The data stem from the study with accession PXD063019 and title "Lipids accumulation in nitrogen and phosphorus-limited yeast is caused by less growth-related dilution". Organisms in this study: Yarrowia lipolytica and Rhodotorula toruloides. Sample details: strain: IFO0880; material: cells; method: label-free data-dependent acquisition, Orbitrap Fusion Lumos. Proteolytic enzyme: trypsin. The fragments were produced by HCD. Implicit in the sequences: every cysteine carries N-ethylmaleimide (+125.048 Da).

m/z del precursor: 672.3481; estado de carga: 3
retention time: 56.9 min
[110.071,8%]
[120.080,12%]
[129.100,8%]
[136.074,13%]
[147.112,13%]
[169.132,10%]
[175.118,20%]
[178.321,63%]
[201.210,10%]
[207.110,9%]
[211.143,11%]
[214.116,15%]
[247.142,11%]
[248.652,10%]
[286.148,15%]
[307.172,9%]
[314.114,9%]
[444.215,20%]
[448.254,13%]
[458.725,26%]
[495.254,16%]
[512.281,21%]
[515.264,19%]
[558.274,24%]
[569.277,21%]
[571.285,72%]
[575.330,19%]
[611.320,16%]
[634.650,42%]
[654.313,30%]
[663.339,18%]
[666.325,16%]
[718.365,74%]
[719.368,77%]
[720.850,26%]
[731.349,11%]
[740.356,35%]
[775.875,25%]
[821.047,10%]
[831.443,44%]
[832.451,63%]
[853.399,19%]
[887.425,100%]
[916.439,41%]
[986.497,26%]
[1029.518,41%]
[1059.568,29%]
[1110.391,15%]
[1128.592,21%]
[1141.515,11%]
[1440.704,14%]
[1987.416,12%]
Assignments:
110.071  immonium H
120.080  immonium F
175.118  y1
211.143  b2
248.652  y4++
444.215  y7++
458.725  b8++
515.264  b9++
569.277  y14+++
575.330  b5
611.320  y5
634.650  y16+++
720.850  y12++
740.356  y6
775.875  y13-H2O++
853.399  y14++
887.425  y7
916.439  b8
986.497  y8
1029.518  b9
1128.592  b10
1440.704  y12
Best candidate: LPVHQPDELVFEDHIAR, 0.99
PTMs: none; Monoisotopic mass: 2014.0272 Da; Backbone bonds with an ion: 11 of 16; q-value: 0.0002; Neutral mass: 2014.022 Da; Order not shown by the fragments: H4-Q5, P6-E8, H14-A16